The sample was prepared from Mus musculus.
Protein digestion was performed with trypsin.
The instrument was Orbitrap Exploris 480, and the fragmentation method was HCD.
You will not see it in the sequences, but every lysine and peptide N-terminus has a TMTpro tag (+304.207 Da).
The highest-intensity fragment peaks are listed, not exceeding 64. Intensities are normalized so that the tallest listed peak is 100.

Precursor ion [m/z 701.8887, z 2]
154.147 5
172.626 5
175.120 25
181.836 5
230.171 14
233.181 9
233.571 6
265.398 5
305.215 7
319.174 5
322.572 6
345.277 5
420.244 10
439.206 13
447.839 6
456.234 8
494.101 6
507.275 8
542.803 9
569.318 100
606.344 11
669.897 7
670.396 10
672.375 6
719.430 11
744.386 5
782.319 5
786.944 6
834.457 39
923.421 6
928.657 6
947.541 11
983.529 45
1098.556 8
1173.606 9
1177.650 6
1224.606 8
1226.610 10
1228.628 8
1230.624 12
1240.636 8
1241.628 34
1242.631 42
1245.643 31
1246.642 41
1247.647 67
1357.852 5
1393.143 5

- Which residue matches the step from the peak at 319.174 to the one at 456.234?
  The gap comes to 137.060. The residue that fits is histidine (H), residue mass 137.059.

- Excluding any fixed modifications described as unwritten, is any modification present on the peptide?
  No, there is none to report.

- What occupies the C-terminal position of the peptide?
  Arginine (R)

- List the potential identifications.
  DSVLDIHGSR
Probability: 99%

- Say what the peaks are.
  y1 at 175.120 | y3 at 319.174 | y4 at 456.234 | y5 at 569.318 | y9 at 983.529 | b1 at 420.244 | b2 at 507.275 | b3 at 606.344 | b4 at 719.430 | b5 at 834.457 | b6 at 947.541 | b7^2 at 542.803 | y4-NH3 at 439.206 | whole tag at 305.215

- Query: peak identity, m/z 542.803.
  m/z: 542.803 | Ion: b7^2 | Description: the first 7 residues (DSVLDIH), charge 2+

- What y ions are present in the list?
  y1, y3, y4, y5 and y9.